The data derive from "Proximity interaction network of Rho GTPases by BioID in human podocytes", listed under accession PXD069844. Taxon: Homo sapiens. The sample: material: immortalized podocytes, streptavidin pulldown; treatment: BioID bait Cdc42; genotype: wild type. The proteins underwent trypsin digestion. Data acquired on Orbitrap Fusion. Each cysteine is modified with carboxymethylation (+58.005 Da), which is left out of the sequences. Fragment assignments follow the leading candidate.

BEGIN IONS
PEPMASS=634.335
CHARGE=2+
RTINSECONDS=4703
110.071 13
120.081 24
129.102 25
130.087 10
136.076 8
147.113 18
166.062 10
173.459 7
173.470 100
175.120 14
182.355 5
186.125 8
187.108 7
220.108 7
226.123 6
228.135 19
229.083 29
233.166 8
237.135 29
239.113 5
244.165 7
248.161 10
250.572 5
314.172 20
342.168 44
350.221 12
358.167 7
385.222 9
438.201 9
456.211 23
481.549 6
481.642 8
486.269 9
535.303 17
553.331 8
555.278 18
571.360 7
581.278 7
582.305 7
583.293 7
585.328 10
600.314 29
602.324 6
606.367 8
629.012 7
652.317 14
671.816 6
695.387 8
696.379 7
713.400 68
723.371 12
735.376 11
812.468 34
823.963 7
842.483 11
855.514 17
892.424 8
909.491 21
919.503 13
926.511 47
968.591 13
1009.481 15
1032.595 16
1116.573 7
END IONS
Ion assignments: [(147.113, "y(1) +K"), (248.161, "y(2) +T"), (385.222, "y(3) +H"), (486.269, "y(4) +T"), (600.314, "y(5) +N"), (713.400, "y(6) +I"), (812.468, "y(7) +V"), (926.511, "y(8) +N"), (229.083, "b(2) +(fo)-EA"), (342.168, "b(3) +L"), (456.211, "b(4) +N"), (555.278, "b(5) +V"), (129.102, "y(1)-H2O"), (130.087, "y(1)-NH3"), (582.305, "y(5)-H2O"), (695.387, "y(6)-H2O"), (909.491, "y(8)-NH3"), (438.201, "b(4)-H2O"), (314.172, "a(3)"), (228.135, "internal LN"), (239.113, "internal TH"), (110.071, "imm. H")]
Matches:
1. (fo)-EALNVINTHTK (confidence 0.90)
Molecular formula: C54H90N16O19 | Explained intensity: 48% | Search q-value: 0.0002 | From protein: Signal recognition particle subunit SRP72 (SRP72, O76094) | Organism: Homo sapiens